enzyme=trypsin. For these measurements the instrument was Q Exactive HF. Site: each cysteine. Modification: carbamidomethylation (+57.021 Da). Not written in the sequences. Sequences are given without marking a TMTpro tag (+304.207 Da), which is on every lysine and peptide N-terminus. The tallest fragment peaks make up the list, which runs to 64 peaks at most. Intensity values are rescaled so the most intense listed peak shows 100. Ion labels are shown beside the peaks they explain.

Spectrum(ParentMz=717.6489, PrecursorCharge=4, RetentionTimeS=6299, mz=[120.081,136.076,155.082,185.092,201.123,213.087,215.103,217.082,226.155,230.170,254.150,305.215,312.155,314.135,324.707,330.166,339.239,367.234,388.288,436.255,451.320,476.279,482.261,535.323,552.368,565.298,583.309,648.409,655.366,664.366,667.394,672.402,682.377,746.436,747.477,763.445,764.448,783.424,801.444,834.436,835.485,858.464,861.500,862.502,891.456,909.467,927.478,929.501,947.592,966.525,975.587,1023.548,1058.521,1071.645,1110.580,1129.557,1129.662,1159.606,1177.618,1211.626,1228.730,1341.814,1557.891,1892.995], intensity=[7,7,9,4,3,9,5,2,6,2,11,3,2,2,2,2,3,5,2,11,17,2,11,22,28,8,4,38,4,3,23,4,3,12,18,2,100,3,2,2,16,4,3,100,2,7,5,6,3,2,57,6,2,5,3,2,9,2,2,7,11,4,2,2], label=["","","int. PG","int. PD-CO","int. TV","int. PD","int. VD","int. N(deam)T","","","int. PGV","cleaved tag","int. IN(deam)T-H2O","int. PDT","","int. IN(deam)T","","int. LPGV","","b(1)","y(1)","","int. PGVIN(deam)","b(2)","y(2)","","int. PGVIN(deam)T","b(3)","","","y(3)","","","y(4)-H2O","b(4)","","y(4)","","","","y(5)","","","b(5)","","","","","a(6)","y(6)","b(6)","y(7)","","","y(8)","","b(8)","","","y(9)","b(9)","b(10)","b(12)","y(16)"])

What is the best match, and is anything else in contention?
  MVLVDLPGVIN(deam)TVTSGMAPDTK (fairly high, 95%)